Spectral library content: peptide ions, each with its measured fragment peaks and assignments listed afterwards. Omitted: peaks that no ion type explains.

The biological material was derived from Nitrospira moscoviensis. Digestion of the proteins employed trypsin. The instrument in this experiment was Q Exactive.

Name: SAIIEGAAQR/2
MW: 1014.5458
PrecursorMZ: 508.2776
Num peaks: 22
84.0447 5 imm E-H2O
86.0966 100 imm L/I
101.0712 4 imm Q
102.0553 4 imm E
112.0867 7 imm R-NH3
131.0813 8 a2
158.0917 4 y1-NH3
159.0760 13 b2
175.1183 17 y1
200.1025 3 int. AQ
215.1378 3 int. IE-CO
243.1322 4 int. IE
244.1618 2 a3
272.1587 23 b3
374.2117 5 y3
445.2520 4 y4
499.2705 7 prec-H2O^2+
502.2710 23 y5
631.3130 24 y6
727.3723 7 y7-NH3
744.3994 17 y7
857.4759 4 y8
Estimated confidence: confident

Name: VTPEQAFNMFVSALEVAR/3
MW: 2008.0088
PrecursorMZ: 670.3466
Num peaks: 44
158.0928 5 y1-NH3
159.0768 6 int. SA
169.0979 6 int. VS-H2O
173.1289 32 a2
175.1198 30 y1
183.1132 6 b2-H2O
187.1074 5 int. VS
199.1086 3 int. TP
200.1034 3 int. QA
201.1237 24 b2
218.0972 3 int. NM-CO
219.1493 7 int. FV-CO
227.1030 16 int. PE
229.1309 5 y2-NH3
240.1349 3 int. VSA-H2O
243.1351 7 int. LE
246.0903 3 int. NM
246.1573 9 y2
247.1444 3 int. FV
258.1449 4 int. VSA
262.1197 6 int. FN
272.1618 3 int. SAL
333.1563 5 int. AFN
345.2245 16 y3
355.1617 27 int. PEQ
393.1609 6 int. FNM
401.2047 6 int. SALE
426.2002 11 int. PEQA
474.2685 27 y4
573.2702 10 int. PEQAF
587.3538 37 y5
626.3128 4 b6
658.3902 24 y6
687.3062 16 int. PEQAFN
727.4125 5 y7-H2O
728.3959 3 y7-NH3
745.4229 100 y7
844.4926 45 y8
869.4216 3 b8-H2O
870.4035 3 b8-NH3
887.4276 8 b8
991.5581 16 y9
1018.4683 7 b9
1122.5931 5 y10
Estimated confidence: confident